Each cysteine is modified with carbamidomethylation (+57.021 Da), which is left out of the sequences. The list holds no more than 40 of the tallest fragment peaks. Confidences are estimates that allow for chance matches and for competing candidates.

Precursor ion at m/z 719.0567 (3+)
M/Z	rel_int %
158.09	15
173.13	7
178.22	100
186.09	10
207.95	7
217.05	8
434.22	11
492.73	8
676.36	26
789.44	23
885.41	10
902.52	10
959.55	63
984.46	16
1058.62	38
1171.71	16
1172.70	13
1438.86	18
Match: NAGNCLSPAVIVGLLK[GG]EASK
Confidence: 0.90
Backbone bonds with an ion: 9 of 19 | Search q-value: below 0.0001 | From protein: D-3-phosphoglycerate dehydrogenase (PHGDH, O43175) | Residues: 365-384 | Species: Homo sapiens | Order not fixed by the main ion series: N1-A2, G3-S7, P8-V10, E17-K20
Ions assigned: y8 959.55; y9 1058.62; y5 676.36; y6 789.44; y13 1438.86; b10 984.46; y10 1171.71; a2 158.09; y4 434.22; y7 902.52; b2 186.09

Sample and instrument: Taxonomy: Homo sapiens. Conditions of this sample: strain: HEK293T; material: cells; genotype: mysterin ATPase mutant (K2426A/K2775A) overexpression; extract: K-ε-GG ubiquitin remnant peptide enrichment. The protease here was trypsin. Instrument and fragmentation method: Orbitrap Fusion Lumos, HCD.